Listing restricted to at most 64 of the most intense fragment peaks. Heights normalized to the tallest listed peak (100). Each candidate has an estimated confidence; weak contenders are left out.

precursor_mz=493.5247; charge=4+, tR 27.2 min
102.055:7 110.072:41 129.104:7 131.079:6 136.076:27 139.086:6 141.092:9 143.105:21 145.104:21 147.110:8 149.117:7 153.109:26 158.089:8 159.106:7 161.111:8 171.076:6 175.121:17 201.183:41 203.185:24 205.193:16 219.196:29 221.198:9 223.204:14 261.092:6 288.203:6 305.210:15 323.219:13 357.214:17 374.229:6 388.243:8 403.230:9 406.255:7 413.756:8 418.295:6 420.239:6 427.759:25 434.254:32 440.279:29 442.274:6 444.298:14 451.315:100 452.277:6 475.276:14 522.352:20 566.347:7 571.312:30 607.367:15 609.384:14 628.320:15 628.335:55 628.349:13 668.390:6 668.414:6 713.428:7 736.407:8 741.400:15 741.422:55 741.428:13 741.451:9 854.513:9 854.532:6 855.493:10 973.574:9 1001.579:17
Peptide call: (itraq8)-EHGLIFMETSAK(itraq8)
P(correct): 99%
Mods: an iTRAQ 8-plex tag on the N-terminus and an iTRAQ 8-plex tag on K12
Formula: C74[13C]14H143N21[15N]2O25S
Explained intensity: 43%
Bond coverage: 10 of 11
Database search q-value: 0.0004
Labelled peaks: 451.315 y1 | 522.352 y2 | 609.384 y3 | 420.239 y5(2+) | 434.254 b1 | 571.312 b2 | 628.335 b3 | 741.422 b4 | 854.513 b5 | 427.759 b5(2+) | 1001.579 b6 | 406.255 a1 | 713.428 a4 | 973.574 a6 | 102.055 Imm-E | 110.072 Imm-H | 305.210 cleaved tag

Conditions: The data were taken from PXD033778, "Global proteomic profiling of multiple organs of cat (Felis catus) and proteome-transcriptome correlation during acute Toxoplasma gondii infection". The biological source of the sample is Felis catus. Recorded for this sample: time: 7 days post-infection. Cleavage enzyme: trypsin. Spectrometer: TripleTOF 5600.